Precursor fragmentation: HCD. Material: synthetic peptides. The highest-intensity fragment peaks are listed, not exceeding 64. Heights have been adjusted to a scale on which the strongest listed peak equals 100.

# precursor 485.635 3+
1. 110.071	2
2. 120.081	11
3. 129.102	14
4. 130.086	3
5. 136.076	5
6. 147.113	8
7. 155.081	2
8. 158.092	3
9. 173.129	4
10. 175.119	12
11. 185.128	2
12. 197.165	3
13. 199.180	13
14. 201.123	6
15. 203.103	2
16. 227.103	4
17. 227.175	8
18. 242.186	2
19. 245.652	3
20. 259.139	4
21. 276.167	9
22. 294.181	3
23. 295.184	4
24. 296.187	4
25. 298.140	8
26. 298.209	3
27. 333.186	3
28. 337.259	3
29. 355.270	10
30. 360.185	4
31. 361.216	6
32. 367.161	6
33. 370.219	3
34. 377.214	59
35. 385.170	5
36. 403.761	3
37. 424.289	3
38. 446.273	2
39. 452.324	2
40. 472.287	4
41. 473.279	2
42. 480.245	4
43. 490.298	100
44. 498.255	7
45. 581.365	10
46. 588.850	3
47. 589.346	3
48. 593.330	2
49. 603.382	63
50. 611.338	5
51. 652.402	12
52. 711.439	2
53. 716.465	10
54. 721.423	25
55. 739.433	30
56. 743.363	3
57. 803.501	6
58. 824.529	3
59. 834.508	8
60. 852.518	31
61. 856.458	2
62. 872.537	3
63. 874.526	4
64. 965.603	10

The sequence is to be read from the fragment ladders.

Since the precursor at m/z 485.635 has charge 3+, its neutral mass is 1453.883 Da.

y series, reading in from the C-terminus, initial value water plus a proton (19.018):
y1 175.119: +156.101 = R
y2 276.167: +101.048 = T
y3 377.214: +101.047 = T
y4 490.298: +113.084 = L/I
y5 603.382: +113.084 = L/I
y6 716.465: +113.083 = L/I
y7 803.501: +87.036 = S
y8 874.526: +71.025 = A
Delta (MH+ - last y): 580.36 = a gap of unknown composition

b ladder (N-terminus first), start = proton (1.007):
b2 242.186: +241.179 = a gap that may be K + L/I (this step gives no order)
b3 355.270: +113.084 = L/I
b4 452.324: +97.054 = P
b5 581.365: +129.041 = E
b6 652.402: +71.037 = A
b7 739.433: +87.031 = S
b8 852.518: +113.085 = L/I
b9 965.603: +113.085 = L/I

That gives <241.179>LPEASLLLTTR; these steps do not settle the rest. Leu and Ile weigh the same, so both are written L.

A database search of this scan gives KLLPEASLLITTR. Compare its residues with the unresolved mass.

- KL: calculated 241.179, observed 241.179
Its calculated mass is 1453.887 Da, and the precursor gives 1453.883.

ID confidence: 99%
Peaks accounted for:
m/z 175.119: y1
m/z 276.167: y2
m/z 377.214: y3
m/z 490.298: y4
m/z 245.652: y4²⁺
m/z 603.382: y5
m/z 716.465: y6
m/z 803.501: y7
m/z 874.526: y8
m/z 242.186: b2
m/z 355.270: b3
m/z 452.324: b4
m/z 581.365: b5
m/z 652.402: b6
m/z 739.433: b7
m/z 370.219: b7²⁺
m/z 852.518: b8
m/z 965.603: b9
m/z 158.092: y1-NH3
m/z 259.139: y2-NH3
m/z 360.185: y3-NH3
m/z 472.287: y4-H2O
m/z 337.259: b3-H2O
m/z 721.423: b7-H2O
m/z 361.216: b7-H2O²⁺
m/z 834.508: b8-H2O
m/z 711.439: a7
m/z 824.529: a8
m/z 173.129: internal SL-CO
m/z 199.180: internal LL-CO
m/z 201.123: internal SL
m/z 203.103: internal TT
m/z 227.103: internal PE
m/z 227.175: internal LL
m/z 298.140: internal PEA
m/z 385.170: internal PEAS
m/z 498.255: internal PEASL
m/z 611.338: internal PEASLL